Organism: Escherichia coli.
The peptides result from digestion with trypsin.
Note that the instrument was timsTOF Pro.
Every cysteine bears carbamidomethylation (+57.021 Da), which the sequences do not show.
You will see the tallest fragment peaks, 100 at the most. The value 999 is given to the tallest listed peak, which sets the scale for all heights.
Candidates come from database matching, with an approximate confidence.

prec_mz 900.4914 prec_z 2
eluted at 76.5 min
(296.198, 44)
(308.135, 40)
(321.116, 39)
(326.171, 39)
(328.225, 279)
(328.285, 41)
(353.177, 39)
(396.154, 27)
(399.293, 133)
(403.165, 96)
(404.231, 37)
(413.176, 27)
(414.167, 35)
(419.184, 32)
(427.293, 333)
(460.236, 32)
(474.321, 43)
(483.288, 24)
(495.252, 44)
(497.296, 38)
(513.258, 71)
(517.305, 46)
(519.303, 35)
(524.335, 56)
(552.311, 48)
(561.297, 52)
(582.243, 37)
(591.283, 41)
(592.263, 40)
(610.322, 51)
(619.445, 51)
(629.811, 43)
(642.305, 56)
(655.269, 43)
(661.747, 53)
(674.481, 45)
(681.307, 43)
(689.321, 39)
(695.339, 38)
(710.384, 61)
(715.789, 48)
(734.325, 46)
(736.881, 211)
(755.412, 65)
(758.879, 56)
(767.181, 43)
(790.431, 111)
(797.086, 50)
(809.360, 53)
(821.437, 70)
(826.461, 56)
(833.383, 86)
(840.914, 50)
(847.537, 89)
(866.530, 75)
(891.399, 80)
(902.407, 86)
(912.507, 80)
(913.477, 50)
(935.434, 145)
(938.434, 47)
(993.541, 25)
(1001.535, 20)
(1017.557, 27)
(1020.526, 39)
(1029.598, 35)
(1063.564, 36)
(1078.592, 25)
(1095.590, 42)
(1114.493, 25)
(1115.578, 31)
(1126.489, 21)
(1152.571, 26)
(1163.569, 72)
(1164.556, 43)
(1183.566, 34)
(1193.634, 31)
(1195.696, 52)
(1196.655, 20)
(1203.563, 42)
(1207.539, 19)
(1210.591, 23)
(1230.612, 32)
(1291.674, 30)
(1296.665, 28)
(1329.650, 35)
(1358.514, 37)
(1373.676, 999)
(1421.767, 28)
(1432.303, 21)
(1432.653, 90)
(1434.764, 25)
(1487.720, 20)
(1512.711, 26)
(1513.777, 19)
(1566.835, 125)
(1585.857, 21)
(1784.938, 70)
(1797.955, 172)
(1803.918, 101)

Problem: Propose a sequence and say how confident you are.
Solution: TILVPIDISDSELTQR
Probability correct: 99%
Other contenders: none in contention

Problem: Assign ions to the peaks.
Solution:
- 326.171: internal PID
- 328.225: b3
- 404.231: y3
- 427.293: b4
- 517.305: y4
- 524.335: b5
- 629.811: y11-18^2+
- 736.881: y13^2+
- 847.537: b8-18
- 935.434: y8
- 1163.569: y10
- 1373.676: y12
- 1585.857: y14

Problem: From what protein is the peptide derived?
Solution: Universal stress protein F (uspF, P0A4P7), residues 4 to 19.